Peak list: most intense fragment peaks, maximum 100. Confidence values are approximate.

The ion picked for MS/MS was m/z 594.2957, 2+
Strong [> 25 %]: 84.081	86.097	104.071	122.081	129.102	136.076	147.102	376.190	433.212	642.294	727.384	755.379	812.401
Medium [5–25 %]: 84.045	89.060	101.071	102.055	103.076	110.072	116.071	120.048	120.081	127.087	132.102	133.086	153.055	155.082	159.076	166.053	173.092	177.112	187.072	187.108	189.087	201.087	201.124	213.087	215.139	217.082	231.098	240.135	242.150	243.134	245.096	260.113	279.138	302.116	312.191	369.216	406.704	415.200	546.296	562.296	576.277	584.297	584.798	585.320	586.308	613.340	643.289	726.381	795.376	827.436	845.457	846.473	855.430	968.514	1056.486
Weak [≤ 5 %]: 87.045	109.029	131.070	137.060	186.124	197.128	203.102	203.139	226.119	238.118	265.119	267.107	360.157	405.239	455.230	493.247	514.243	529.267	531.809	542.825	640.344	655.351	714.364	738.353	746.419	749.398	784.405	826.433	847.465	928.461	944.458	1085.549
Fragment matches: {"132.102": "y1 +L", "279.138": "y2 +M[+15.9949]", "376.190": "y3 +P", "433.212": "y4 +G", "546.296": "y5 +I", "642.294": "b5", "755.379": "b6 +I", "812.401": "b7 +G", "406.704": "b7++", "455.230": "b8++ +P", "1056.486": "b9 +M[+15.9949]", "215.139": "y2-CH4SO", "312.191": "y3-CH4SO", "369.216": "y4-CH4SO", "415.200": "y4-H2O", "738.353": "b6-NH3", "795.376": "b7-NH3", "727.384": "a6", "784.405": "a7", "562.296": "precursor-CH4SO++", "302.116": "internal GPM[+15.9949]", "84.045": "imm E-H2O", "86.097": "imm L/I", "101.071": "imm Q", "102.055": "imm E"}
Candidates:
  RENNQIGPM[+15.9949]L: 0.99
Molecular formula: C48H82N16O17S
Monoisotopic mass: 1186.5765 Da
Mass error: +0.3 ppm
Intensity explained: 43%
Species: Homo sapiens
Neutral mass: 1186.577 Da

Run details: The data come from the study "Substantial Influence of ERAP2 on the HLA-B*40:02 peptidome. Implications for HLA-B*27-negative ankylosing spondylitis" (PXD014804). Species: Homo sapiens. Measurement was carried out with no protease digestion. Recorded with HCD fragmentation (instrument: Q Exactive).